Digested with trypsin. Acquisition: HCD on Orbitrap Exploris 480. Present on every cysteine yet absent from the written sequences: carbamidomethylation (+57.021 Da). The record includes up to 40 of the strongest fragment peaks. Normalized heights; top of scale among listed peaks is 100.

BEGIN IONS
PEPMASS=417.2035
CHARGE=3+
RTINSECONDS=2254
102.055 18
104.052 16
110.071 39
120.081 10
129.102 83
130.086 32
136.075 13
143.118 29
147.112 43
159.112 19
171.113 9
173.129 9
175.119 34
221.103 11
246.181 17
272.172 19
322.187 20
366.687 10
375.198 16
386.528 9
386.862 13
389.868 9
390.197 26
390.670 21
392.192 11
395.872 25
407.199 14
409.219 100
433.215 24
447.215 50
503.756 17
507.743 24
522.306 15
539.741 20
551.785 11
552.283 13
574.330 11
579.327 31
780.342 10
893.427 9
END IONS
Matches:
  M(+15.99)HKEEGLSFR 99%
Chemical formula: C53H84N16O17S
Monoisotopic mass: 1248.5921 Da
Explained intensity: 39%
Observed mass: 1248.589 Da
Order taken from the database: H2-E5
Peak identities:
102.06 E immonium
104.05 M immonium
110.07 H immonium
120.08 F immonium
175.12 y1
221.10 b2-CH4SO
322.19 y2
392.19 y3-NH3
395.87 precursor-CH4SO^3
409.22 y3
522.31 y4
551.79 y9^2
552.28 y9^2 13C
579.33 y5